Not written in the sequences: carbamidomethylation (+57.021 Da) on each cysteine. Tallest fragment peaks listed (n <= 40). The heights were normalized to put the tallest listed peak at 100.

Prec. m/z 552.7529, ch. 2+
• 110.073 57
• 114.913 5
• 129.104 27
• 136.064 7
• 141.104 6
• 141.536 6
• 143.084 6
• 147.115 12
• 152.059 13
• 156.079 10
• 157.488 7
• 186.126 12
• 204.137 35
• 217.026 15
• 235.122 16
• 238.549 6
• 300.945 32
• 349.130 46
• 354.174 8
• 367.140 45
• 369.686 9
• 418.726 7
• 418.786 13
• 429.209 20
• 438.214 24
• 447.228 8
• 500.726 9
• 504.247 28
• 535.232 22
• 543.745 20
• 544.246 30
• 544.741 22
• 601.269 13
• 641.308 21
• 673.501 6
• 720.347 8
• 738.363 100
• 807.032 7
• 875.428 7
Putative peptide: NDHPHGGGEGK, 99%
Modified residues: none
Formula: C44H65N17O17
Monoisotopic mass: 1103.4744 Da
Mass error: +15.2 ppm
Cleavages seen: 7 of 10
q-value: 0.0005
Labelled peaks:
110.073  imm(H)
129.104  y(1)-H2O
147.115  y(1)
186.126  y(2)-H2O
204.137  y(2)
235.122  int(HP)
349.130  b(3)-H2O
367.140  b(3)
369.686  y(8)++
429.209  y(5)-H2O
438.214  y(9)++
447.228  y(5)
504.247  y(6)
535.232  int(PHGGGE)
543.745  prec-H2O++
544.246  prec-NH3++
641.308  y(7)
720.347  y(8)-H2O
738.363  y(8)
875.428  y(9)

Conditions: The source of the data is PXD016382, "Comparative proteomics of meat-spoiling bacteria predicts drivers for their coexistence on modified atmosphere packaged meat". Sample conditions: material: bacterial cells; medium: meat simulation medium; time: exponential growth phase. Peptides were generated by digestion with trypsin. Fragmentation was carried out by HCD, with Q Exactive HF-X as the instrument.